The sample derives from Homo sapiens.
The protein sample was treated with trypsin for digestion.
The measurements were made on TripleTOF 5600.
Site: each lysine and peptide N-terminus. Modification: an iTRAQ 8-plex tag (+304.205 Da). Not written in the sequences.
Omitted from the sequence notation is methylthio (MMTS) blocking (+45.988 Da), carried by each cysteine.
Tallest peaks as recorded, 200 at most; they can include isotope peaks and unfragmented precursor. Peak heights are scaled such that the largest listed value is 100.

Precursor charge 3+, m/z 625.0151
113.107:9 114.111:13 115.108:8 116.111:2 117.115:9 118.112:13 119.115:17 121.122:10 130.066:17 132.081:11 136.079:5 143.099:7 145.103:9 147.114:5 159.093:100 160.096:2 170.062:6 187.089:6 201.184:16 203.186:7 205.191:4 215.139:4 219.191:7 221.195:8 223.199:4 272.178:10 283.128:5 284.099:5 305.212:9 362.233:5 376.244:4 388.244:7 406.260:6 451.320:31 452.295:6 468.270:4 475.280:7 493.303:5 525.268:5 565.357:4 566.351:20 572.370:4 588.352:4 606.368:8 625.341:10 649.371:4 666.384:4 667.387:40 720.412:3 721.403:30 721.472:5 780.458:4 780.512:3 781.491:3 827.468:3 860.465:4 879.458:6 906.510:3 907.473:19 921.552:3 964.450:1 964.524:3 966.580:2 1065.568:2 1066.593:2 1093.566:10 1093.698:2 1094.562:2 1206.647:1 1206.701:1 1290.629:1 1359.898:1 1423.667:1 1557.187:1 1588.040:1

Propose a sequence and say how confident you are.
1) TSLDWWITDK: firm, 99%

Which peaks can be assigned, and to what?
reporter ion	113.107
reporter ion	114.111
reporter ion	115.108
reporter ion	116.111
reporter ion	117.115
reporter ion	118.112
reporter ion	119.115
reporter ion	121.122
Imm-W	159.093
Imm-W M+1	160.096
internal IT	215.139
tag ion	305.212
b1	406.260
y1	451.320
b2-H2O	475.280
y2	566.351
b3	606.368
y3-H2O	649.371
y3	667.387
b4	721.403
b5	907.473
a6	1065.568
b6	1093.566
b6 M+1	1094.562
b7	1206.647

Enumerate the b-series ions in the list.
b1, b3, b4, b5, b6 and b7.

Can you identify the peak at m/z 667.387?
Peak at m/z 667.387, assigned y3: the last 3 residues (TDK), charge 1+.

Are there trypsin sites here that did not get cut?
No missed cleavages.